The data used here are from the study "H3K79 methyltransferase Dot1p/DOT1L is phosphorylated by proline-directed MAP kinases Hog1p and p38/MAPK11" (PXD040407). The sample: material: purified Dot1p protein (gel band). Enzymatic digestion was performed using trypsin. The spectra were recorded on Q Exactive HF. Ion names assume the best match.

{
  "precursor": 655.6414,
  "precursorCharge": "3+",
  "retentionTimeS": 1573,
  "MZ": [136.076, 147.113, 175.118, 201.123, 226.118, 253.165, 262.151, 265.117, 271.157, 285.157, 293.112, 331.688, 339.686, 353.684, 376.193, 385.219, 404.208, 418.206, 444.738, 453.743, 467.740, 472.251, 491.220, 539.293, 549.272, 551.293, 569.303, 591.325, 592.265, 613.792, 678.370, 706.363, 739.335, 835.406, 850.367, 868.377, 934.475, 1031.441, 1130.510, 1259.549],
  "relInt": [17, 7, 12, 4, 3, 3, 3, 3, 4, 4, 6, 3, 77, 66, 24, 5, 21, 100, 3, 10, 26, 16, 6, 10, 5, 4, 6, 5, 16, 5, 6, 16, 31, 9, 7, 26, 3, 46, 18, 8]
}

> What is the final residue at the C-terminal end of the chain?
That is arginine (R).

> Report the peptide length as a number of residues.
It has 16 residues.

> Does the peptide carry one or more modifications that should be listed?
Nope.

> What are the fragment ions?
mz,ion
136.076,Imm-Y
175.118,y1
253.165,b2-NH3
262.151,y2
265.117,int. YE-CO
285.157,b5++
293.112,int. YE
353.684,b6++
376.193,y3
385.219,b3
418.206,b7++
467.740,b8++
472.251,b4
491.220,y4
549.272,b9++
551.293,b5-H2O
569.303,b5
592.265,y5
613.792,b10++
678.370,a6
706.363,b6
739.335,y6
835.406,b7
850.367,y7-H2O
868.377,y7
934.475,b8
1031.441,y8
1130.510,y9
1259.549,y10

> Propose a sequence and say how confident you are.
LRDSPHEVYEFTDNSR (confidence 0.99)